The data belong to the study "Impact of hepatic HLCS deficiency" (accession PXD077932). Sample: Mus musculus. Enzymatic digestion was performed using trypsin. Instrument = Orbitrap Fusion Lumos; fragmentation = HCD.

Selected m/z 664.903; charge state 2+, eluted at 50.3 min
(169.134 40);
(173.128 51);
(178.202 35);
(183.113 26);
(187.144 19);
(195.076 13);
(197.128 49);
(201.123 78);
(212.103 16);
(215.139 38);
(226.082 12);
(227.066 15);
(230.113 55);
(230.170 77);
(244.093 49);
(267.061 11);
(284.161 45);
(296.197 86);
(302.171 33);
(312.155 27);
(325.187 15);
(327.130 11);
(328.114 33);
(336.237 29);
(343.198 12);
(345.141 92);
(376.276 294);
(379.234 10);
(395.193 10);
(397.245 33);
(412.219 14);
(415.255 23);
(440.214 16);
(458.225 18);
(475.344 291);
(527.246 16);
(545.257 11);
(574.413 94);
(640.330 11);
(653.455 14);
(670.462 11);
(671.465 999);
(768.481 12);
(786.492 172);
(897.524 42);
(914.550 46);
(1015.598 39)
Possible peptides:
  LSLTQDPVVK(tmt) 99%
Mods: a TMT 6/10/11-plex tag on K10
Bonds covered: 8 of 9
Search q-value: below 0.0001
Protein: Heat shock 70 kDa protein 4L (Hspa4l, P48722)
Protein positions: 758-767
Taxon: Mus musculus
Observed mass: 1327.791 Da
Order not fixed by the main ion series: L1-S2
Ions assigned:
  671.465 y4
  376.276 y1
  475.344 y2
  786.492 y5
  574.413 y3
  345.141 internal TQD
  296.197 b3-H2O
  201.123 b2
  230.170 cleaved tag
  230.113 internal TQ
  173.128 a2
  244.093 internal QD
  197.128 internal PV
  914.550 y6
  284.161 internal SLT-H2O
  897.524 y6-NH3
  169.134 internal PV-CO
  1015.598 y7
  215.139 internal LT
  302.171 internal SLT
  397.245 b4-H2O
  312.155 internal DPV
  183.113 b2-H2O
  415.255 b4
  187.144 internal LT-CO
  458.225 internal LTQD
  212.103 internal TQ-H2O
  440.214 internal QDPV
  325.187 internal LTQ-H2O
  653.455 y4-H2O
  768.481 y5-H2O
  343.198 internal LTQ
  327.130 internal TQD-H2O
  640.330 b6-H2O